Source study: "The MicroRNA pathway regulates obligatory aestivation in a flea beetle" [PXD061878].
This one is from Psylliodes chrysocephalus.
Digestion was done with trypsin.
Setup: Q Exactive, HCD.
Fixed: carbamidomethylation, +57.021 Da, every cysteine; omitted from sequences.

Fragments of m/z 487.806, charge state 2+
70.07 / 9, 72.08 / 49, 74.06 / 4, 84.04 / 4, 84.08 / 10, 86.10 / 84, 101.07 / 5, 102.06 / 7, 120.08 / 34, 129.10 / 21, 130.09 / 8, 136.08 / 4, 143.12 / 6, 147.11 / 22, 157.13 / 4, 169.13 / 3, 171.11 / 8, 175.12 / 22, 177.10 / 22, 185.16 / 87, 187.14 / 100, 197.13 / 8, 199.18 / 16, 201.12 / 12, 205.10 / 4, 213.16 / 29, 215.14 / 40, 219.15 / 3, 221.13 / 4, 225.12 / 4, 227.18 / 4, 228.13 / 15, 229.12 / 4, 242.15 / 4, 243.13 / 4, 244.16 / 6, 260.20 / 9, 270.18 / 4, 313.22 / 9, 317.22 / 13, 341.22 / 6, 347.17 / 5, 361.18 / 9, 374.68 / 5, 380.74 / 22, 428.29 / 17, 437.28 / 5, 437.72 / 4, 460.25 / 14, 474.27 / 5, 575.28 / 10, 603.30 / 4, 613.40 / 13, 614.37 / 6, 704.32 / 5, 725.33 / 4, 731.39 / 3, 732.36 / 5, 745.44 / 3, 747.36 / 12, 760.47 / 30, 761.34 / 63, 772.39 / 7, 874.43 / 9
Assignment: TLFGKPALK [very high, 99%]
Modified residues: none; Theoretical neutral mass: 973.5961 Da; Bonds covered: 6 of 8; Source protein: Mitochondrial carrier-like protein 2 (PSYICH_LOCUS2325, A0A9P0CFD0)
Ion assignments: immonium P = 70.07, a1 = 74.06, immonium K-NH3 = 84.08, immonium L/I = 86.10, immonium F = 120.08, y1-H2O = 129.10, y1-NH3 = 130.09, y1 = 147.11, int. FG-CO = 177.10, a2 = 187.14, b2-H2O = 197.13, int. FG = 205.10, b2 = 215.14, y2 = 260.20, y5-NH3^2+ = 270.18, y3-H2O = 313.22, y7^2+ = 380.74, y4 = 428.29, y8^2+ = 437.28, y6 = 613.40, y7 = 760.47